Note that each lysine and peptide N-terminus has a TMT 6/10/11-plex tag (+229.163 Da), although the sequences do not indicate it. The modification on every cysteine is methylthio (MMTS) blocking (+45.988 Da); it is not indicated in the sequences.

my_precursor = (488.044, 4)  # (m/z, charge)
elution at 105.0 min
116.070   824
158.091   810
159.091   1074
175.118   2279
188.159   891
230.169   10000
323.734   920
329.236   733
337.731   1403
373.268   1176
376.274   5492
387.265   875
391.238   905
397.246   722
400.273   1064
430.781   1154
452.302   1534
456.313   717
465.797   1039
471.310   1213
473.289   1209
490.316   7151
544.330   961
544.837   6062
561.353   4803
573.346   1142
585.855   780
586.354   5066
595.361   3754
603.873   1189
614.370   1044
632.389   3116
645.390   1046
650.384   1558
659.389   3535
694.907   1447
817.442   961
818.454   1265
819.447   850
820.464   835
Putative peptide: SKVSDLTQAANK
Match probability: 0.99
Modifications: only the fixed ones | Formula: C76[13C]12H152N19[15N]3O26 | Explained intensity: 70% | Cleavages seen: 9 of 11 | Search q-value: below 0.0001 | Order not shown by the fragments: S1-K2, D5-L6
Peak identities: [(376.274, "y1"), (490.316, "y2"), (561.353, "y3"), (632.389, "y4"), (337.731, "b2++"), (387.265, "b3++"), (430.781, "b4++"), (544.837, "b6++"), (595.361, "b7++"), (659.389, "b8++"), (694.907, "b9++"), (473.289, "y2-NH3"), (544.330, "y3-NH3"), (586.354, "b7-H2O++"), (650.384, "b8-H2O++"), (230.169, "tag ion")]

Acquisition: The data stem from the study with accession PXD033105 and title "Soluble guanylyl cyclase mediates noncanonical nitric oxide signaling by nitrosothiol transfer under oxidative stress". The study's record names Mus musculus and Rattus norvegicus. The peptides come from proteins digested with trypsin. Instrument = Q Exactive HF.